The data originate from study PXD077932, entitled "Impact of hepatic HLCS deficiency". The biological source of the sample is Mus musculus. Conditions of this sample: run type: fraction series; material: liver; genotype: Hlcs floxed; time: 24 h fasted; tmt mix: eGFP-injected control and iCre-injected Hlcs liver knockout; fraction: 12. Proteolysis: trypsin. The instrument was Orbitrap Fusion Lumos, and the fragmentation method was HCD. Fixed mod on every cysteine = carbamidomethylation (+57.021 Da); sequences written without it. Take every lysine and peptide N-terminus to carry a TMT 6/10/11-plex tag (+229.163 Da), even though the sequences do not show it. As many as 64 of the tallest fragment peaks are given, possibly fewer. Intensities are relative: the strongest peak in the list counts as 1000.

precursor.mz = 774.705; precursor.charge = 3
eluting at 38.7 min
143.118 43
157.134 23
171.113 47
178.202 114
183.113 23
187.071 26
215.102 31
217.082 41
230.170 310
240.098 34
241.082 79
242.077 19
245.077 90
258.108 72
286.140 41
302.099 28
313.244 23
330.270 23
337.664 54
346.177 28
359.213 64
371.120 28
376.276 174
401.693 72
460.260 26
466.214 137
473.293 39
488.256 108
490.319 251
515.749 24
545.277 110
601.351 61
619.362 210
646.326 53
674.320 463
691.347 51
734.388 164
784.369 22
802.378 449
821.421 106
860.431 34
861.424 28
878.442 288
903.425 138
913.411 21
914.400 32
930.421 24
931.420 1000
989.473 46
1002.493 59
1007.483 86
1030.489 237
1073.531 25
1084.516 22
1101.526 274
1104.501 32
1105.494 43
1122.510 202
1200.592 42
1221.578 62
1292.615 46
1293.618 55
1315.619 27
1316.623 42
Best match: EEGEQEVAVDEGSDENK - very strong, 99%
Formula: C89[13C]8H154N22[15N]2O41
Monoisotopic mass: 2321.0912 Da
Explained intensity: 88%
Backbone bonds with an ion: 16 of 16
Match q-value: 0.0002
Precursor neutral mass: 2321.093 Da
Stretches of unproven order: none
Peak labels: 376.276 = y1 | 490.319 = y2 | 619.362 = y3 | 734.388 = y4 | 821.421 = y5 | 878.442 = y6 | 1007.483 = y7 | 1122.510 = y8 | 1221.578 = y9 | 1292.615 = y10 | 359.213 = b1 | 488.256 = b2 | 545.277 = b3 | 674.320 = b4 | 802.378 = b5 | 931.420 = b6 | 1030.489 = b7 | 1101.526 = b8 | 1200.592 = b9 | 1315.619 = b10 | 473.293 = y2-NH3 | 601.351 = y3-H2O | 860.431 = y6-H2O | 989.473 = y7-H2O | 1104.501 = y8-H2O | 1105.494 = y8-NH3 | 784.369 = b5-H2O | 913.411 = b6-H2O | 914.400 = b6-NH3 | 460.260 = a2 | 646.326 = a4 | 903.425 = a6 | 1002.493 = a7 | 1073.531 = a8 | 143.118 = int(VA-CO) | 171.113 = int(VA) | 187.071 = int(EG) | 215.102 = int(VD) | 217.082 = int(DE-CO) | 240.098 = int(EQ-H2O) | 245.077 = int(DE) | 258.108 = int(EQ) | 286.140 = int(AVD) | 302.099 = int(DEG) | 230.170 = tag ion | 1293.618 = y10 M+1 | 1316.623 = b10 M+1